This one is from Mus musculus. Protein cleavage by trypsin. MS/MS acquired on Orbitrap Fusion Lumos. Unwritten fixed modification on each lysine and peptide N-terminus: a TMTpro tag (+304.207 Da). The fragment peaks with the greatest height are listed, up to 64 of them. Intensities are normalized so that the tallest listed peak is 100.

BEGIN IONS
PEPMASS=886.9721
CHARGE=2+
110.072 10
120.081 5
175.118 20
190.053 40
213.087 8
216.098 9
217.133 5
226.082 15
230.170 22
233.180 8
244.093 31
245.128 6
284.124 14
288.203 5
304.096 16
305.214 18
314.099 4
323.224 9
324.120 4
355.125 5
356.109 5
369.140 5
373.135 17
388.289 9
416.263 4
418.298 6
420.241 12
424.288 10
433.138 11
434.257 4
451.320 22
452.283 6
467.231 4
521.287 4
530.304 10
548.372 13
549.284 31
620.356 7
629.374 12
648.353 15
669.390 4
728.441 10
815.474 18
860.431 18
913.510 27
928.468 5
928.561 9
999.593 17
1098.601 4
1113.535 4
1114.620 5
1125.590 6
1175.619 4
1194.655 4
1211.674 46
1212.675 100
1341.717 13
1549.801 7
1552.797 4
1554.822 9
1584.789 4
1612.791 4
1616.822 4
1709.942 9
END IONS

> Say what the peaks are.
mz,ion
120.081,immonium F
305.214,tag ion
420.241,b(1)
451.320,y(1)
521.287,a(2)
549.284,b(2)
620.356,a(3)
648.353,b(3)
669.390,y(2)
860.431,b(5)
913.510,y(4)
1125.590,y(6)

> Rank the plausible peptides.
{"DEVPDPFW[Dioxidation]K": "high, 90%"}